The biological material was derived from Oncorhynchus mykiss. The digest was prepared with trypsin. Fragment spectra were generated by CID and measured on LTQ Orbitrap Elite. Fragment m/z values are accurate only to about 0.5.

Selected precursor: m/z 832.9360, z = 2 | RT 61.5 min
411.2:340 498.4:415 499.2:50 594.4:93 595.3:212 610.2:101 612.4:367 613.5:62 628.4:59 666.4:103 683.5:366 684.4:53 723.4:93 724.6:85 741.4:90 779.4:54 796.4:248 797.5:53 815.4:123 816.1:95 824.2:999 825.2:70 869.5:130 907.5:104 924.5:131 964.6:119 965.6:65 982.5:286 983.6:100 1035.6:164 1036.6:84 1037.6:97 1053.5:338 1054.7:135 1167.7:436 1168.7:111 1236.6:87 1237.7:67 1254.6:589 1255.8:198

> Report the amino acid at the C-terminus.
Histidine, written H.

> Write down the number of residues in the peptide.
Peptide length = 16 residues.

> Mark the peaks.
y(4) 411.2
y(5) 498.4
y(6) 612.4
y(7) 683.5
y(8) 796.4
y(9) 924.5
y(10) 1037.6
y(12) 1236.6
b(6) 628.4
b(7) 741.4
b(8) 869.5
b(9) 982.5
b(10) 1053.5
b(11) 1167.7
b(12) 1254.6
y(6)-H2O 594.4
y(6)-NH3 595.3
y(7)-NH3 666.4
y(8)-NH3 779.4
y(9)-NH3 907.5
b(7)-H2O 723.4
b(9)-H2O 964.6
b(10)-H2O 1035.6
precursor-H2O 2+ 824.2
y(5) 13C 499.2
y(6) 13C 613.5
y(7) 13C 684.4
y(8) 13C 797.5
b(9) 13C 983.6
b(10) 13C 1054.7
b(11) 13C 1168.7
b(12) 13C 1255.8

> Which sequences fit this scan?
* SIIDQALQLANSPSAH | high

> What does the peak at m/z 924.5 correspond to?
For m/z 924.5, the assignment is y(9): the last 9 residues (QLANSPSAH), charge 1+.

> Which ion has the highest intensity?
The identity of the m/z 824.2 peak is precursor-H2O 2+: the whole peptide after loss of water.

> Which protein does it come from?
Vitellogenin (vtg1, Q92093), residues 746 to 761 (other genes whose proteins hold it: 41).

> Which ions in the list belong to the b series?
b6, b7, b8, b9, b10, b11 and b12.